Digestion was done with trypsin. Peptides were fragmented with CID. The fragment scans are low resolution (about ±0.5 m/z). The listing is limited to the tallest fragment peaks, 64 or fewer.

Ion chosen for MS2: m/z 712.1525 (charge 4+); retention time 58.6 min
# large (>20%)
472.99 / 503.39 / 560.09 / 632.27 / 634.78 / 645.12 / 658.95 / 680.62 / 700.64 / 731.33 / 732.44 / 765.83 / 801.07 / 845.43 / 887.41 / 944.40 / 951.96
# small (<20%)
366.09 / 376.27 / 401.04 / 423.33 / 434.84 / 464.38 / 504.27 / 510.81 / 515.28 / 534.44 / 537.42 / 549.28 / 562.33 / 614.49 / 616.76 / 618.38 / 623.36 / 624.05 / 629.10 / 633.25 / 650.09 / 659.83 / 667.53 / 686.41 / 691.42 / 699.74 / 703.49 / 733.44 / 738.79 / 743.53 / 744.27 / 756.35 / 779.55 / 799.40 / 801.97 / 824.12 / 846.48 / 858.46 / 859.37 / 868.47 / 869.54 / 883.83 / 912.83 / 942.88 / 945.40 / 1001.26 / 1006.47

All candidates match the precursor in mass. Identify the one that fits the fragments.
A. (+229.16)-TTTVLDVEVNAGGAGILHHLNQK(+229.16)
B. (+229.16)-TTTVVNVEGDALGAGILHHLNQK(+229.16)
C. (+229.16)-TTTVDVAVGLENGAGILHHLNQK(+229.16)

B, (+229.16)-TTTVVNVEGDALGAGILHHLNQK(+229.16).

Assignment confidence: 99%
Ions assigned: y15++ = 887.41; y12++ = 765.83; y16++ = 951.96; y4 or b5 = 731.33; b11++ = 658.95; b4 = 632.27; y11+++ = 472.99; b6 = 845.43; b7 = 944.40; y6++ = 503.39; y13++ = 801.07; b4 M+1 = 633.25; y3 = 618.38; b6 M+1 = 846.48; y14++ = 858.46; y5 = 868.47; y1 = 376.27; b7 M+1 = 945.40; y2 = 504.27; y5++ = 434.84; y17++ = 1001.26; b3-H2O = 515.28; b14++ = 779.55; y5 M+1 = 869.54